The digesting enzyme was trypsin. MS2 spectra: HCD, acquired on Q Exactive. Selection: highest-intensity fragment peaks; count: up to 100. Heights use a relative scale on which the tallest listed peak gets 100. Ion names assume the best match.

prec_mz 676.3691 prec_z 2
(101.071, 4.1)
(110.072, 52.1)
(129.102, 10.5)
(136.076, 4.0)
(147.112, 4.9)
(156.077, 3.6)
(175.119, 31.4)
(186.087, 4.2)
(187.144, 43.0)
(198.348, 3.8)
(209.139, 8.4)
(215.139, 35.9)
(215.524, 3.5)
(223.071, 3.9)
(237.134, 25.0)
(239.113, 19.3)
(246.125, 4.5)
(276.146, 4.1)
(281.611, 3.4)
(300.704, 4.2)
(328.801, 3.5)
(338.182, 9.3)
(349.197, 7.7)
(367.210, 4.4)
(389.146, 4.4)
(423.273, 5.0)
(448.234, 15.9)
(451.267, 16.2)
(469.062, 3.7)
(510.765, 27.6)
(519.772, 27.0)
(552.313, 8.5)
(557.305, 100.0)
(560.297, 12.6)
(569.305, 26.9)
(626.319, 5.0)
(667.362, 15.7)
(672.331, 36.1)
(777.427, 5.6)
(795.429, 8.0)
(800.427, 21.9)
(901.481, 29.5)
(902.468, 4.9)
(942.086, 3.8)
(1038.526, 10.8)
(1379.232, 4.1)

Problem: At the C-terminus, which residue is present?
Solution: The residue is arginine (R).

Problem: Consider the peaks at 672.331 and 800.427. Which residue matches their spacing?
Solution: They sit 128.096 apart, and that matches lysine (K) (residue mass 128.095).

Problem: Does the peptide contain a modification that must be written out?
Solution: None to report.

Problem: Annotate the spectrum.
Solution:
175.119 y_1
557.305 y_5
672.331 y_6
800.427 y_7
901.481 y_8
1038.526 y_9
519.772 y_9(2+)
569.305 y_10(2+)
215.139 b_2
451.267 b_4
552.313 b_5
795.429 b_7
510.765 y_9-H2O(2+)
560.297 y_10-H2O(2+)
777.427 b_7-H2O
187.144 a_2
423.273 a_4
667.362 parent-H2O(2+)
209.139 internal VH-CO
237.134 internal VH
239.113 internal HT
338.182 internal VHT
349.197 internal HTK-H2O
367.210 internal HTK
110.072 H immonium

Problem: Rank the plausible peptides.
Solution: TIVHTKDGPVER
Assignment confidence: 99%

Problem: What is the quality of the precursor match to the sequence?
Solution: The error is -1.4 ppm, given a calculated m/z of 676.3701.